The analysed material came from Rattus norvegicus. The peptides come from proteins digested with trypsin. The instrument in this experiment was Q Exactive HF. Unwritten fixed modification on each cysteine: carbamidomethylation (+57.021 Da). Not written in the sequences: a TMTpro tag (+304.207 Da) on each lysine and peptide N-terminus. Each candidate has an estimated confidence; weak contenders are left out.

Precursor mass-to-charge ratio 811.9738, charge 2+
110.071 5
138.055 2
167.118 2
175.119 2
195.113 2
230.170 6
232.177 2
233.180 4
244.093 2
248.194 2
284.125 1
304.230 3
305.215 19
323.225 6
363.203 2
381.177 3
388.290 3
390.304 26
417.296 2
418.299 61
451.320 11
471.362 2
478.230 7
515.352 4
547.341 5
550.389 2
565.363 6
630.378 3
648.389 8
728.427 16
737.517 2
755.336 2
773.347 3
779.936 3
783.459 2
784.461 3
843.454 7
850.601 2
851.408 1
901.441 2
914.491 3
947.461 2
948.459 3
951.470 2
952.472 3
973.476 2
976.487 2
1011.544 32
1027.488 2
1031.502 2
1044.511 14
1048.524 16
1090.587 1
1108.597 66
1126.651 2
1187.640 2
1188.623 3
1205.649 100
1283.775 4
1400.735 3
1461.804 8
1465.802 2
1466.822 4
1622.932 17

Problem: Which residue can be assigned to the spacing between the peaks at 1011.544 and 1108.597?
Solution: The separation is 97.053, consistent with proline (P) at residue mass 97.053.

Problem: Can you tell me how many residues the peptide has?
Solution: It has 9 residues.

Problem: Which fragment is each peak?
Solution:
| m/z | ion |
|---|---|
| 451.320 | y1 |
| 565.363 | y2 |
| 728.427 | y3 |
| 843.454 | y4 |
| 914.491 | y5 |
| 1011.544 | y6 |
| 1108.597 | y7 |
| 1205.649 | y8 |
| 418.299 | b1 |
| 515.352 | b2 |
| 1090.587 | y7-18 |
| 1187.640 | y8-18 |
| 1188.623 | y8-17 |
| 390.304 | a1 |
| 1622.932 | precursor |
| 167.118 | internal PP-28 |
| 195.113 | internal PP |
| 284.125 | internal PAD |
| 363.203 | internal PPPA |
| 381.177 | internal PPAD |
| 478.230 | internal PPPAD |
| 305.215 | whole tag |

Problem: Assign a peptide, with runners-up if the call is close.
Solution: LPPPADYNK, probability 99%

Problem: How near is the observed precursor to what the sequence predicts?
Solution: That is an error of +0.3 ppm, since the calculated m/z is 811.9735.

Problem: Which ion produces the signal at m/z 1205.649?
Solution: Peak m/z 1205.649 -> y8: the last 8 residues (PPPADYNK), charge 1+.

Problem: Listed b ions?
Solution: b1 and b2.

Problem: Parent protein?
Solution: FMR1 autosomal homolog 2 (Fxr2, A0A8J8YNR6), residues 133 to 141.